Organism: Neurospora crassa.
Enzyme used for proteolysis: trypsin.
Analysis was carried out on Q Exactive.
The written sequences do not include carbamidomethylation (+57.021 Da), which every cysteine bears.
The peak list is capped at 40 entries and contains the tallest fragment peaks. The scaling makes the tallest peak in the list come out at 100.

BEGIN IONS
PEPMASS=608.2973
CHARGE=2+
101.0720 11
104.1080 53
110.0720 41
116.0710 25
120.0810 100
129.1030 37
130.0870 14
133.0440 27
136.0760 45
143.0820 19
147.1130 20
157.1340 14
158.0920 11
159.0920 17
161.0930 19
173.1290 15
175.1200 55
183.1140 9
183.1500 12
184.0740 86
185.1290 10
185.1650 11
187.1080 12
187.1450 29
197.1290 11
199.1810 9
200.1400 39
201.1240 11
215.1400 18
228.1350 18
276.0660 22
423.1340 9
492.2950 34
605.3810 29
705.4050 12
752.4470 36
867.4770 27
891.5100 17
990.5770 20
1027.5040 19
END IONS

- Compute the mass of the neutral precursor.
  First m/z − 1.00728, then × 2: 1214.580 Da.

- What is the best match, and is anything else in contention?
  {"STCDFLGFLR": "99%"}

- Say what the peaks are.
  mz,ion
175.1200,y1
492.2950,y4
605.3810,y5
752.4470,y6
867.4770,y7
1027.5040,y8
158.0920,y1-NH3
161.0930,a2
423.1340,int CDF
120.0810,immonium F
133.0440,immonium C(cam)

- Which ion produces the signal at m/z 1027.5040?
  The m/z 1027.5040 peak is y8, meaning the last 8 residues (CDFLGFLR), charge 1+.